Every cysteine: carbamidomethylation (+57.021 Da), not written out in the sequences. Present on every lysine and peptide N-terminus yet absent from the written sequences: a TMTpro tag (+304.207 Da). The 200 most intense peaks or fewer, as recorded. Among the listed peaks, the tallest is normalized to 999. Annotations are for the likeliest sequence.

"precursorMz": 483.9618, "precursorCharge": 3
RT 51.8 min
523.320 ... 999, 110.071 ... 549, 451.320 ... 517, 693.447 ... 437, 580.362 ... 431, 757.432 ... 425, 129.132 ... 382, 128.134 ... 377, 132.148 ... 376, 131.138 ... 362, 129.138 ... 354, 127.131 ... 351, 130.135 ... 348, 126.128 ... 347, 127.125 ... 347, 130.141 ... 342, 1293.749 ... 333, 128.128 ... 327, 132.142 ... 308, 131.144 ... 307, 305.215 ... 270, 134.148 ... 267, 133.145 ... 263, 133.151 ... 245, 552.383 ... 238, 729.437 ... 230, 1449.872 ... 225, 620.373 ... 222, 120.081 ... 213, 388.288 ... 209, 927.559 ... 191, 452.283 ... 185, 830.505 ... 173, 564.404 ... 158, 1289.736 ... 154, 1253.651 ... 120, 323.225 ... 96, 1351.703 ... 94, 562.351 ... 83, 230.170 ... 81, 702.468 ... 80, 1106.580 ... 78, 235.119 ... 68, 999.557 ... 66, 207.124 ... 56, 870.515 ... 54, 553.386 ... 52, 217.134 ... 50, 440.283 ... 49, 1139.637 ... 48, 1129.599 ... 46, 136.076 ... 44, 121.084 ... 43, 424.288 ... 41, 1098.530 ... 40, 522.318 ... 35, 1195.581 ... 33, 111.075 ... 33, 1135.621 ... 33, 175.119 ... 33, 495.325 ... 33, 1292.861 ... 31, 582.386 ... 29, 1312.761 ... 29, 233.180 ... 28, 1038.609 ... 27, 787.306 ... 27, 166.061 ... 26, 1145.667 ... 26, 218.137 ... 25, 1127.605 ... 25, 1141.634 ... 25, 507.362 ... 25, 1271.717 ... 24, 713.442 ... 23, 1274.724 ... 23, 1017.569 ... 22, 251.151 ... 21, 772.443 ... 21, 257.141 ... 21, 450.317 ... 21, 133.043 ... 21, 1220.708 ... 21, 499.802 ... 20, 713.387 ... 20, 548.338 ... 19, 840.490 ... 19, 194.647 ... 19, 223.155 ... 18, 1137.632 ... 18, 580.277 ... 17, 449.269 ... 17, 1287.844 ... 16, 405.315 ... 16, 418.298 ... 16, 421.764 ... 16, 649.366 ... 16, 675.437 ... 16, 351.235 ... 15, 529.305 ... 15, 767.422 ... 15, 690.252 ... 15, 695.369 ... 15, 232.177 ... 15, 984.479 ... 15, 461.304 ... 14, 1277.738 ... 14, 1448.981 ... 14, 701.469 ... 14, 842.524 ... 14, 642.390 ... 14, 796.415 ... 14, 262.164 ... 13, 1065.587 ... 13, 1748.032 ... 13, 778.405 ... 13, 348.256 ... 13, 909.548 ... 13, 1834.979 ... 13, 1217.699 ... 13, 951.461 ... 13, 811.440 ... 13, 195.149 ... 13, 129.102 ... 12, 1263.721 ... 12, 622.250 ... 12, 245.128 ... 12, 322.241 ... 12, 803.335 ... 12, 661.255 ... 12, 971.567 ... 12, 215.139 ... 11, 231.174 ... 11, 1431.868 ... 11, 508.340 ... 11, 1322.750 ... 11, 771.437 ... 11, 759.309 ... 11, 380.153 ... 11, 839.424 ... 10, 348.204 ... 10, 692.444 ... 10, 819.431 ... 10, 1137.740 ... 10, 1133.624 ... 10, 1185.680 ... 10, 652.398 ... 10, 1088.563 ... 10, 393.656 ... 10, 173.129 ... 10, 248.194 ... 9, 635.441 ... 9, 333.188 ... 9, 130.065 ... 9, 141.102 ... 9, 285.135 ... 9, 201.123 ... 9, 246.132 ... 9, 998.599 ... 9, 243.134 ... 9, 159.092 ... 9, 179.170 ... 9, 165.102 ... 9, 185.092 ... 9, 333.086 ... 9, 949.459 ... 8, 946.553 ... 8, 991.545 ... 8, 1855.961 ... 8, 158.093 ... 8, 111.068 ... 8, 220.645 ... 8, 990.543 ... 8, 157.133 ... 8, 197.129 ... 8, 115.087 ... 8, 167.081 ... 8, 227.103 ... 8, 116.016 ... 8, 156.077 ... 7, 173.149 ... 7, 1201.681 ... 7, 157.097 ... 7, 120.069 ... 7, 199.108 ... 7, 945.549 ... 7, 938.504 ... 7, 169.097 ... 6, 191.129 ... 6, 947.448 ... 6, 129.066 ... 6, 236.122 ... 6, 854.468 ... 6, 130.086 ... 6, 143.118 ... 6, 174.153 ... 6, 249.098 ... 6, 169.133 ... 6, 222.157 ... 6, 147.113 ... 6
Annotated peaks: 451.320 y1 +K; 580.362 y2 +E; 693.447 y3 +L; 830.505 y4 +H; 927.559 y5 +P; 998.599 y6 +A; 499.802 y6(2+); 452.283 b1 +F; 523.320 b2 +A; 620.373 b3 +P; 757.432 b4 +H; 870.515 b5 +L; 999.557 b6 +E; 562.351 y2-H2O; 675.437 y3-H2O; 909.548 y5-H2O; 424.288 a1; 495.325 a2; 729.437 a4; 842.524 a5; 971.567 a6; 1449.872 precursor; 141.102 int AP-CO; 169.097 int AP; 207.124 int PH-CO; 215.139 int LE-CO; 223.155 int HL-CO; 235.119 int PH; 243.134 int LE; 251.151 int HL; 348.204 int PHL; 110.071 Imm-H; 120.081 Imm-F; 305.215 whole tag; 126.128 reporter ion; 127.125 reporter ion; 127.131 reporter ion; 128.128 reporter ion; 128.134 reporter ion; 129.132 reporter ion; 129.138 reporter ion; 130.135 reporter ion; 130.141 reporter ion; 131.138 reporter ion; 131.144 reporter ion; 132.142 reporter ion; 132.148 reporter ion; 133.145 reporter ion; 133.151 reporter ion; 134.148 reporter ion; 111.075 Imm-H isotope; 121.084 Imm-F isotope; 236.122 int PH isotope
Candidate peptides: {"FAPHLEK": "99%"}
Mods: only the fixed ones | Molecular formula: C56[13C]14H110N12[15N]4O16 | Monoisotopic mass: 1448.8637 Da | Share of listed intensity explained: 75% | Bond coverage: 6 of 6 | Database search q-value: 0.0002 | Observed mass: 1448.864 Da | Order taken from the database: none

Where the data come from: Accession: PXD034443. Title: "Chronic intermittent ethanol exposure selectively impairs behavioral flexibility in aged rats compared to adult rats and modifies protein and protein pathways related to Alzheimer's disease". The origin of the sample is Rattus norvegicus. Recorded for this sample: material: hippocampus; time: young adult (8 weeks old at start); tmt mix: ethanol gavage and water gavage rats; fraction: 11. Enzyme: trypsin. Instrument of acquisition: Q Exactive HF.